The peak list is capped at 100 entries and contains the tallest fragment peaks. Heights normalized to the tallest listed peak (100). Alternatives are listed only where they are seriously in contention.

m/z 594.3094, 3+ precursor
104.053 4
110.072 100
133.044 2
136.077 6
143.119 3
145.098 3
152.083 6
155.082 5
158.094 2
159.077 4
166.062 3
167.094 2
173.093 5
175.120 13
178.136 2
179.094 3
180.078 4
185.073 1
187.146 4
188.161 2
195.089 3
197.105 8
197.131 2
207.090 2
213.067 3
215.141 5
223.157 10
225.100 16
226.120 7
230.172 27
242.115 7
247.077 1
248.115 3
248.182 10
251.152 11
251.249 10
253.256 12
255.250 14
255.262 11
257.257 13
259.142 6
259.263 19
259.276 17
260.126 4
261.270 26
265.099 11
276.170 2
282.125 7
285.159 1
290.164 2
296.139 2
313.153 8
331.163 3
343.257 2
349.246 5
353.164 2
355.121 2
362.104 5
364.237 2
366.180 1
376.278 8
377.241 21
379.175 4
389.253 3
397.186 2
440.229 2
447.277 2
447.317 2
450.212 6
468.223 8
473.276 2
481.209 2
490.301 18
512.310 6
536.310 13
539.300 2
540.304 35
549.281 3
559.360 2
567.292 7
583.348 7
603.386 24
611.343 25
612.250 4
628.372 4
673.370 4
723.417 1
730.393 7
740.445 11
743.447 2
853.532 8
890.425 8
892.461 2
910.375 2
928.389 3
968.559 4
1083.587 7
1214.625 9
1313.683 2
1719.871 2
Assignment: HSATAVMDDLHITLTR
Probability: 99%
Formula: C75H125N23O25S | Mass error: +7.1 ppm | Intensity explained: 40% | Backbone bonds with an ion: 14 of 15 | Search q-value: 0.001 | Precursor neutral mass: 1779.906 Da | Order not shown by the fragments: H1-S2
Peak labels:
104.053 M immonium
110.072 H immonium
158.094 y1-NH3
175.120 y1
197.105 a2
207.090 b2-H2O
225.100 b2
242.115 int SAT-H2O
259.142 y2-NH3
260.126 int SAT
276.170 y2
296.139 b3
331.163 int SATA
362.104 int MDD
364.237 int LHI
366.180 int DLH
379.175 b4-H2O
389.253 y3
397.186 b4
440.229 a5
450.212 b5-H2O
468.223 b5
473.276 y4-NH3
481.209 int DDLH
490.301 y4
539.300 a6
549.281 b6-H2O
567.292 b6
603.386 y5
723.417 y6-NH3
740.445 y6
853.532 y7
910.375 b9-H2O
928.389 b9
968.559 y8
1083.587 y9
1214.625 y10

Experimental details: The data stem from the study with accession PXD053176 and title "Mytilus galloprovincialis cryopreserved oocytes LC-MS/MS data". The specimen is from Mytilus galloprovincialis. Recorded for this sample: material: oocytes; multiplexed conditions: seawater control, DMSO 1.5 M, ethylene glycol 1.5 M, each cryoprotectant with flash freezing or monitored slow freezing; fraction: 8. Protein cleavage by trypsin. Mass spectrometer used: LTQ Orbitrap Elite.